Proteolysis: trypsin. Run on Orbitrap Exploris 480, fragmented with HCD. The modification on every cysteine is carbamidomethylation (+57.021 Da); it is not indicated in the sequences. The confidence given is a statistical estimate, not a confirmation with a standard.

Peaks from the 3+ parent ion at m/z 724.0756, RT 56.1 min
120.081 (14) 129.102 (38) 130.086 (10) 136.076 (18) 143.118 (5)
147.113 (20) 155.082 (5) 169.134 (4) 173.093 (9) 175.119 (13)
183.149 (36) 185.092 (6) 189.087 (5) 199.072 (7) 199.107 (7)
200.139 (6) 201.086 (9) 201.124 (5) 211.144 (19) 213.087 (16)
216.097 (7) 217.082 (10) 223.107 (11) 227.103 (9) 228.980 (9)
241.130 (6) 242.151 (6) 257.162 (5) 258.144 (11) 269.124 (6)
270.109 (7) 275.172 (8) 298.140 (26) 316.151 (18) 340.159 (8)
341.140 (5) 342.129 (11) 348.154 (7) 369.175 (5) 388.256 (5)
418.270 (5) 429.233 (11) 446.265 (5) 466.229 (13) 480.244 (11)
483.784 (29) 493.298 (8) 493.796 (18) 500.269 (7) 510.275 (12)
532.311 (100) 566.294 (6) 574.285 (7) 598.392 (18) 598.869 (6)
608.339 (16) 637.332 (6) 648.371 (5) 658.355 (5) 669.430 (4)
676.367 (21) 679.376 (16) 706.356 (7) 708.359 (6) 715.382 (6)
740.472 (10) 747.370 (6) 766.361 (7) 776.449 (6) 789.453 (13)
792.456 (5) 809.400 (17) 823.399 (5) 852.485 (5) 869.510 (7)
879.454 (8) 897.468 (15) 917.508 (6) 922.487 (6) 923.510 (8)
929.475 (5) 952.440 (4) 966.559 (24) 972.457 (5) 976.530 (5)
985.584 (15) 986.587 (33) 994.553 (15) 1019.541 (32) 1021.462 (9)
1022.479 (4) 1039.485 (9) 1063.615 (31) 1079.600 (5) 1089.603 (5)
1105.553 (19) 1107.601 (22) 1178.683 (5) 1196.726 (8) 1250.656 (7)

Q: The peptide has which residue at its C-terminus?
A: Lysine (K)

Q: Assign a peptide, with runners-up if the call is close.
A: DTVIAKPGDPIPPEAAPILQK
Certainty: 99%

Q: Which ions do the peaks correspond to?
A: 129.10 y1-H2O | 130.09 y1-NH3 | 147.11 y1 | 189.09 a2 | 199.07 b2-H2O | 217.08 b2 | 257.16 y2-H2O | 258.14 y2-NH3 | 270.11 int. PGD | 275.17 y2 | 298.14 b3-H2O | 316.15 b3 | 369.18 int. PEAA | 388.26 y3 | 429.23 b4 | 466.23 int. PPEAA | 480.24 int. PGDPI | 483.78 y9^2 | 500.27 b5 | 532.31 y10^2 | 598.39 y5 | 669.43 y6 | 740.47 y7 | 852.49 y8-NH3 | 869.51 y8 | 879.45 b9-H2O | 897.47 b9 | 966.56 y9 | 1063.62 y10 | 1089.60 b11-H2O | 1107.60 b11

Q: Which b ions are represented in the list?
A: b2, b3, b4, b5, b9 and b11.

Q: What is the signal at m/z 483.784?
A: m/z 483.784: y9^2, the last 9 residues (PEAAPILQK), charge 2+.

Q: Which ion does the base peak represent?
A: m/z 532.311 represents y10^2, namely the last 10 residues (PPEAAPILQK), charge 2+.